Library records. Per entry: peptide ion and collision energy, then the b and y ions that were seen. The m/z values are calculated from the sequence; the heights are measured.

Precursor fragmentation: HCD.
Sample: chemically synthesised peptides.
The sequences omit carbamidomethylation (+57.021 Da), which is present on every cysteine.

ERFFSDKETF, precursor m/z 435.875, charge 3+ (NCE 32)
166.0863|100 <y1>, 267.1339|9 <y2>, 286.1510|62 <b2>, 433.2194|79 <b3>, 455.7245|4 <b7^2+>
520.2458|18 <b8^2+>, 524.2715|15 <y4>, 570.7697|17 <b9^2+>, 580.2878|42 <b4>, 639.2985|25 <y5>
667.3198|11 <b5>, 726.3304|21 <y6>, 782.3468|56 <b6>, 910.4418|7 <b7>

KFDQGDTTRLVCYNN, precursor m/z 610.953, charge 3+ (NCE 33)
133.0608|100 <y1>, 247.1037|22 <y2>, 276.1707|10 <b2>, 346.1559|1 <b6^2+>, 391.1976|18 <b3>
410.1670|3 <y3>, 519.2562|1 <b4>, 525.2542|40 <b9^2+>, 576.2776|3 <b5>, 581.7962|41 <b10^2+>
631.3304|82 <b11^2+>, 691.3046|9 <b6>, 711.3457|73 <b12^2+>, 720.8304|2 <y12^2+>, 792.8774|15 <b13^2+>
849.8989|20 <b14^2+>, 1162.5851|2 <b10>, 1261.6536|3 <b11>

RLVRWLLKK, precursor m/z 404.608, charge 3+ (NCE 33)
147.1128|39 <y1>, 263.1846|21 <b4^2+>, 270.1924|4 <b2>, 275.2078|6 <y2>, 356.2243|17 <b5^2+>
369.2609|7 <b3>, 388.2918|2 <y3>, 412.7663|35 <b6^2+>, 469.3083|33 <b7^2+>, 501.3759|1 <y4>
528.3580|2 <y8^2+>, 533.3558|100 <b8^2+>, 687.4552|1 <y5>, 824.5253|4 <b6>, 937.6094|3 <b7>

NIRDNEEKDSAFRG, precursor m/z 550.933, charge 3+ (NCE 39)
228.1343|4 <b2>, 232.1404|5 <y2>, 371.6776|2 <b6^2+>, 379.2088|12 <y3>, 384.2354|6 <b3>
390.7036|6 <y7^2+>, 450.2459|17 <y4>, 499.2623|14 <b4>, 537.2780|90 <y5>, 557.7598|6 <b9^2+>
576.7676|1 <y10^2+>, 613.3052|24 <b5>, 634.2811|7 <y11^2+>, 652.3049|100 <y6>, 712.3317|4 <y12^2+>
742.3478|37 <b6>, 768.8737|1 <y13^2+>, 780.3999|21 <y7>, 871.3904|22 <b7>, 909.4424|5 <y8>
999.4854|2 <b8>, 1038.4851|1 <y9>

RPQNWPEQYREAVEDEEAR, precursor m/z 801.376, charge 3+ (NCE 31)
175.1190|33 <y1>, 246.1561|83 <y2>, 504.2412|50 <y4>, 747.8446|33 <y12^2+>, 748.3108|17 <y6>
892.4291|17 <b14^2+>, 908.4373|17 <b7>, 949.9426|100 <b15^2+>, 1014.4639|33 <b16^2+>, 1078.9852|83 <b17^2+>
1123.5090|33 <y18^2+>

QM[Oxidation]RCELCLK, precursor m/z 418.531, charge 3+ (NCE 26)
147.1128|35 <y1>, 216.6048|5 <b3^2+>, 260.1969|27 <y2>, 267.1594|5 <y4^2+>, 276.1013|1 <b2>
361.1414|1 <b5^2+>, 417.6835|1 <b6^2+>, 420.2275|100 <y3>, 432.2024|16 <b3>, 489.7466|38 <y7^2+>
497.6988|3 <b7^2+>, 533.3116|75 <y4>, 554.2408|8 <b8^2+>, 563.2643|21 <y8^2+>, 662.3542|17 <y5>
822.3848|5 <y6>, 834.3597|1 <b6>

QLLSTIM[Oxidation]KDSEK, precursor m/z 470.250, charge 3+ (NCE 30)
147.1128|36 <y1>, 242.1499|7 <b2>, 303.6583|3 <y5^2+>, 355.2340|1 <b3>, 363.1874|22 <y3>
377.1760|11 <y6^2+>, 433.7180|22 <y7^2+>, 478.2144|22 <y4>, 484.2419|31 <y8^2+>, 527.7579|100 <y9^2+>
543.3137|1 <b5>, 584.2999|46 <y10^2+>, 606.3093|24 <y5>, 631.8185|5 <b11^2+>, 640.8420|5 <y11^2+>
753.3447|36 <y6>, 803.4332|2 <b7>, 866.4288|11 <y7>, 967.4765|5 <y8>, 1054.5085|5 <y9>

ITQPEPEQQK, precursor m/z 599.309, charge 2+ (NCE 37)
147.1128|6 <y1>, 215.1390|7 <b2>, 275.1714|5 <y2>, 315.1663|5 <y5^2+>, 403.2299|8 <y3>
428.2140|5 <y7^2+>, 532.2725|6 <y4>, 629.3253|100 <y5>, 758.3679|6 <y6>, 855.4207|65 <y7>

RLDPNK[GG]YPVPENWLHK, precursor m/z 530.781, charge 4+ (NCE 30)
147.1128|8 <y1>, 233.1309|2 <y5^3+>, 270.1924|4 <b2>, 276.1451|2 <y6^3+>, 284.1717|10 <y2>
292.1712|2 <y4^2+>, 349.1927|3 <y5^2+>, 373.8697|3 <y9^3+>, 385.2194|91 <b3>, 397.2558|5 <y3>
419.7301|17 <b6^2+>, 428.2242|3 <y10^3+>, 462.2403|74 <y7^2+>, 482.2722|6 <b4>, 501.2618|15 <b7^2+>
511.7745|4 <y8^2+>, 549.7881|10 <b8^2+>, 560.3009|17 <y9^2+>, 579.3020|5 <y13^3+>, 583.3351|6 <y4>
596.3151|19 <b5>, 599.3224|12 <b9^2+>, 641.8326|15 <y10^2+>, 697.3780|15 <y5>, 826.4206|8 <y6>
838.4530|7 <b6>, 923.4734|100 <y7>, 1001.5163|5 <b7>, 1022.5418|3 <y8>, 1119.5946|3 <y9>

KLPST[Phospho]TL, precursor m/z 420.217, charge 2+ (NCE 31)
132.1019|100 <y1>, 233.1496|16 <y2>, 242.1863|33 <b2>, 339.2391|13 <b3>, 426.2711|12 <b4>
598.2484|13 <y5>, 708.3328|3 <b6>